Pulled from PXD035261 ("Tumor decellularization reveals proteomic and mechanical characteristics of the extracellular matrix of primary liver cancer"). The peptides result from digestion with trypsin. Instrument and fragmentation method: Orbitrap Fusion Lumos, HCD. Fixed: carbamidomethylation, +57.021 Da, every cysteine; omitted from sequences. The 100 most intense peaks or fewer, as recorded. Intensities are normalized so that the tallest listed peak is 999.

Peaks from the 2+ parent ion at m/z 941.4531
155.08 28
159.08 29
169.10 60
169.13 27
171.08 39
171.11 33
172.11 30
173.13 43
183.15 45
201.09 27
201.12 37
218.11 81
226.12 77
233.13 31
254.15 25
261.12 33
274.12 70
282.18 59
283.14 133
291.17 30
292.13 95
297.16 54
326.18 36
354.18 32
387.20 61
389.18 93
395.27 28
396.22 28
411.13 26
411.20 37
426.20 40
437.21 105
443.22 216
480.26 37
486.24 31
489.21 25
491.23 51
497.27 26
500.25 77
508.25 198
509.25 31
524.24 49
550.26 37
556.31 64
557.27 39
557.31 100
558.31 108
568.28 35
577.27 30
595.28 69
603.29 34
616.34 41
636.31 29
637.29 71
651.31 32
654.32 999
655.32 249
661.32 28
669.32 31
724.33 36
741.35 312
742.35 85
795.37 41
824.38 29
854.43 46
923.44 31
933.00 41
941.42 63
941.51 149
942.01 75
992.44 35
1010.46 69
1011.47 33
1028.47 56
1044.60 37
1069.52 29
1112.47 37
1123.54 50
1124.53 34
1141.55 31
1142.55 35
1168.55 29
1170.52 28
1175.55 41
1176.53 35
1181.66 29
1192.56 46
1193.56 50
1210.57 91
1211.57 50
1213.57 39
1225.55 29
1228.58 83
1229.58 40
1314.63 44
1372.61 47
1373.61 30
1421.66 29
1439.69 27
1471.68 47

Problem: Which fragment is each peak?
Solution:
- internal PG, 155.08
- internal TG, 159.08
- internal SL-CO, 173.13
- y2-NH3, 201.09
- internal SL, 201.12
- y2, 218.11
- internal PQ, 226.12
- b3-H2O, 274.12
- internal GPQ, 283.14
- b3, 292.13
- internal PQA, 297.16
- internal GPQA, 354.18
- b4-H2O, 387.20
- y4-NH3, 426.20
- internal PGGPQ, 437.21
- y4, 443.22
- y5, 500.25
- internal PGGPQA, 508.25
- internal PGGPQA iso1, 509.25
- b5-H2O, 550.26
- y6, 557.27
- b5, 568.28
- y7-NH3, 637.29
- b6-H2O, 651.31
- y7, 654.32
- y7 iso1, 655.32
- b6, 669.32
- y8-NH3, 724.33
- y8, 741.35
- y8 iso1, 742.35
- b8-H2O, 795.37
- y9, 854.43
- b11-H2O, 1010.46
- b11-H2O iso1, 1011.47
- b11, 1028.47
- y12, 1069.52
- b12-H2O, 1123.54
- b12, 1141.55
- b12 iso1, 1142.55
- b13-H2O, 1210.57
- b13-H2O iso1, 1211.57
- y14, 1213.57
- b13, 1228.58
- b13 iso1, 1229.58
- y15, 1314.63
- b16-H2O, 1421.66

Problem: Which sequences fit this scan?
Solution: GFSLYTGSSGALSPGGPQAQ (firm, 99%)

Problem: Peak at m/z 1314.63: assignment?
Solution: The ion y15 accounts for m/z 1314.63: the last 15 residues (TGSSGALSPGGPQAQ), charge 1+.